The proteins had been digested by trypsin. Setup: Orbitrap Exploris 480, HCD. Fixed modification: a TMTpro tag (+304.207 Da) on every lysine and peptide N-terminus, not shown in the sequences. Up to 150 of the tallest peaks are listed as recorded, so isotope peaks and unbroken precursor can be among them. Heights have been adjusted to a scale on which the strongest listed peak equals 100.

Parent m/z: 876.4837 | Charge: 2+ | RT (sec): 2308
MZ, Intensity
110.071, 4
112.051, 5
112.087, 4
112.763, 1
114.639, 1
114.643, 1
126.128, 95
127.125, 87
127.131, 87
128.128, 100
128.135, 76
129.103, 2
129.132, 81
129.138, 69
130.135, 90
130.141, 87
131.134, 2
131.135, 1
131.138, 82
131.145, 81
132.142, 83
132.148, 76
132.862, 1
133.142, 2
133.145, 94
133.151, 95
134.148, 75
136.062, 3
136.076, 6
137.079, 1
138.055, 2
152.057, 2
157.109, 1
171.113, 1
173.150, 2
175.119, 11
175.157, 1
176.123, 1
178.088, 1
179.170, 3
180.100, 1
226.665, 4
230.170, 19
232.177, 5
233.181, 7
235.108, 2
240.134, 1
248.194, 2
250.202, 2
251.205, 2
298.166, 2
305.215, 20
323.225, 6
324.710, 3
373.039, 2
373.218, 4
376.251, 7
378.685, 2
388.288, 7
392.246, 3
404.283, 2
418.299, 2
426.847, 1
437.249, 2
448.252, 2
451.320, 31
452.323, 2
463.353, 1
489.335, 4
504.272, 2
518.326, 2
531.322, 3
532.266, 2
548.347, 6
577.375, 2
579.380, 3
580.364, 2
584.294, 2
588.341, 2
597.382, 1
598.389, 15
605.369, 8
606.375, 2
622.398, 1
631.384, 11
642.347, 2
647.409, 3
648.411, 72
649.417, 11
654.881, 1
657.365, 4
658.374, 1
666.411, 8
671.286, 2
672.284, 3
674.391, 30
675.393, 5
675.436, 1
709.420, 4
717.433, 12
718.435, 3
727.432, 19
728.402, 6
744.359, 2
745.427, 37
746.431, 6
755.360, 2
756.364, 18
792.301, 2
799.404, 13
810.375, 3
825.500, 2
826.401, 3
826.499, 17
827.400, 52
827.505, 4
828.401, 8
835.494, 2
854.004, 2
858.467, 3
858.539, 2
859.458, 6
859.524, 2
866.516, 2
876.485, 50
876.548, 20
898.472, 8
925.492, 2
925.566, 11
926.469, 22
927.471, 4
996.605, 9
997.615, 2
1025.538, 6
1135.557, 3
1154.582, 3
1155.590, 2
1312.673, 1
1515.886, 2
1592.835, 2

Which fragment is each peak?
128.128 is reporter; 126.128 is reporter; 133.151 is reporter; 133.145 is reporter; 130.135 is reporter; 130.141 is reporter; 127.125 is reporter; 127.131 is reporter; 132.142 is reporter; 131.138 is reporter; 131.145 is reporter; 129.132 is reporter; 132.148 is reporter; 128.135 is reporter; 134.148 is reporter; 129.138 is reporter; 827.400 is b5+; 876.485 is p++; 451.320 is y1+; 926.469 is b6+; 305.215 is cleaved tag; 727.432 is y3+; 756.364 is b4+; 826.499 is y4+; 598.389 is y2+; 799.404 is a5+; 925.566 is y5+; 996.605 is y6+; 605.369 is b3+; 828.401 is b5+ iso1; 898.472 is a6+; 1025.538 is b7+; 548.347 is b2+; 927.471 is b6+ iso1; 827.505 is y4+ iso1; 112.087 is imm R-NH3; 709.420 is y3-H2O+; 1154.582 is b8+; 392.246 is b1+; 810.375 is b5-NH3+; 531.322 is b2-NH3+; 504.272 is b7-H2O++; 997.615 is y6+ iso1; 588.341 is b3-NH3+; 131.134 is reporter; 577.375 is a3+; 133.142 is reporter; 1155.590 is b8+ iso1; 452.323 is y1+ iso1; 606.375 is b3+ iso1; 131.135 is reporter

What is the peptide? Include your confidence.
#1 SRGC(triox)AVVEFK | highly likely

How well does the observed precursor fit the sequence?
Since the calculated m/z is 876.4839, the error works out to -0.3 ppm.

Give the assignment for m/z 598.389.
Ion: y2+. m/z: 598.389. Corresponds to the last 2 residues (FK), charge 1+.

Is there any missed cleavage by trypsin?
Missed after R2; count 1.

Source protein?
Heterogeneous nuclear ribonucleoprotein M (HNRNPM, P52272), residues 111 to 120.